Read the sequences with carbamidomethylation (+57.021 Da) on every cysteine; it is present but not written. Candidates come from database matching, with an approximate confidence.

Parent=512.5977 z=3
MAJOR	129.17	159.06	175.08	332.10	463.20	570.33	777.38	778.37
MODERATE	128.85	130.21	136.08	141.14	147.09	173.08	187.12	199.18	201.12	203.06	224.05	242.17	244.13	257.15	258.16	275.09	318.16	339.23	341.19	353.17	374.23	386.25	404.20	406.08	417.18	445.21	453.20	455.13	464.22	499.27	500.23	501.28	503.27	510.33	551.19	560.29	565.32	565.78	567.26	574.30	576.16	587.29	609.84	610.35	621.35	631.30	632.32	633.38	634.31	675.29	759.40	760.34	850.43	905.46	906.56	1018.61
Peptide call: DAMAEIKPIYEQK (high)
Mods: none; Chemical formula: C68H110N16O22S; Monoisotopic mass: 1534.7701 Da; Precursor error: +0.7 ppm; Cleavages seen: 10 of 12; From protein: Molybdenum ABC transporter, periplasmic molybdate-binding protein (Tery_4147, Q10X69); Taxon: Trichodesmium erythraeum; Measured neutral mass: 1534.771 Da
What each peak is:
y1-H2O: 129.17
imm Y: 136.08
y1: 147.09
a2: 159.06
b2: 187.12
y2-H2O: 257.15
y2-NH3: 258.16
y2: 275.09
b3: 318.16
y3: 404.20
y7^2: 453.20
y4: 567.26
y9^2: 574.30
y10^2: 609.84
b6 or b11^2: 631.30
y11^2: 675.29
b7: 759.40
y6-NH3: 760.34
y6: 777.38
y6 13C: 778.37
y7: 905.46
y7 13C: 906.56
y8: 1018.61

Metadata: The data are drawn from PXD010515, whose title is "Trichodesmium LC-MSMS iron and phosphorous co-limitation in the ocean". Sample organism: Trichodesmium erythraeum IMS101. Sample conditions: strain: IMS101. The protein sample was treated with trypsin for digestion. What were the spectra measured on? Orbitrap Fusion. The fragment scans are low resolution (about ±0.5 m/z).